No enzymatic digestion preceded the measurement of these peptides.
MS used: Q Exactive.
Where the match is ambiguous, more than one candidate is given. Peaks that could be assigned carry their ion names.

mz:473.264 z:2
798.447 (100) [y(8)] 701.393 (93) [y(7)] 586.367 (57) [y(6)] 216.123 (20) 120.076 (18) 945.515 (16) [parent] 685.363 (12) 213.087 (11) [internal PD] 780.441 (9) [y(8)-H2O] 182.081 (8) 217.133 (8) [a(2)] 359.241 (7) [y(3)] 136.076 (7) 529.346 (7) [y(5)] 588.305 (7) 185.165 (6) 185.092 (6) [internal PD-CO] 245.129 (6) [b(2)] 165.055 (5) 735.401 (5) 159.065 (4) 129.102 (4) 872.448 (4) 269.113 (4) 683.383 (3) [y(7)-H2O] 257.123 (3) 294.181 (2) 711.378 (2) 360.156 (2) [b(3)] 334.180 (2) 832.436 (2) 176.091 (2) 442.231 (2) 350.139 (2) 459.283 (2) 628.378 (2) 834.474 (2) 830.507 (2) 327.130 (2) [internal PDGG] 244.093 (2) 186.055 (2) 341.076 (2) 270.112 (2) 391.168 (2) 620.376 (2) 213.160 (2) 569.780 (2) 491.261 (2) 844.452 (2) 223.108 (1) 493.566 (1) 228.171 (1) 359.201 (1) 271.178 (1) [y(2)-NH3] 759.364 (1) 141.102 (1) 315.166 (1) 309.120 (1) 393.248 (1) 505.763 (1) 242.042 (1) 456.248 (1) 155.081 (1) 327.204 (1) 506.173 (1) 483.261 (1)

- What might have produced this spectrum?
  FPDGGIARL
Confidence: fairly high, 95%
Runners-up: none in contention

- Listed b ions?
  b2 and b3.